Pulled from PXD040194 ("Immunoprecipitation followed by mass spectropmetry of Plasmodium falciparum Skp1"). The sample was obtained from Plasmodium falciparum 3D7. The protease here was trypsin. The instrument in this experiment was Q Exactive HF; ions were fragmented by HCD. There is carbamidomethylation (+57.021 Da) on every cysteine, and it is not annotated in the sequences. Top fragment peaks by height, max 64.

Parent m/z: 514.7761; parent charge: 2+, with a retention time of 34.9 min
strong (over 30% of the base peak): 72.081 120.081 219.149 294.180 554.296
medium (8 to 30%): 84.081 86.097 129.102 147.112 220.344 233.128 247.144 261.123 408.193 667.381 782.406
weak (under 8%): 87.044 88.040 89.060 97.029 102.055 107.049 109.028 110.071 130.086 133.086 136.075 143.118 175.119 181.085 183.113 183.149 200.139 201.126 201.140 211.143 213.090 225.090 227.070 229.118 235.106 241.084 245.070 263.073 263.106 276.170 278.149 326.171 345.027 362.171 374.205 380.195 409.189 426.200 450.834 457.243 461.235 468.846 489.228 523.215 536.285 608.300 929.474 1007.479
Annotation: 147.112: y1 +K, 294.180: y2 +F, 457.243: y3 +Y, 554.296: y4 +P, 667.381: y5 +L, 782.406: y6 +D, 929.474: y7 +F, 247.144: b2 +VF, 362.171: b3 +D, 129.102: y1-H2O, 130.086: y1-NH3, 276.170: y2-H2O, 536.285: y4-H2O, 219.149: a2, 183.149: internal LP-CO, 211.143: internal LP, 229.118: internal DL, 233.128: internal PY-CO, 261.123: internal PY, 326.171: internal DLP, 374.205: internal LPY, 408.193: internal PYF, 72.081: imm(V), 84.081: imm(K-NH3), 86.097: imm(L/I), 88.040: imm(D), 120.081: imm(F), 136.075: imm(Y)
Sequences that fit:
  VFDLPYFK | 99%
Error: -0.2 ppm; Share of listed intensity explained: 82%; Bonds covered: 7 of 7; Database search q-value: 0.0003; Species: Plasmodium falciparum; Residues whose order the peaks leave open: none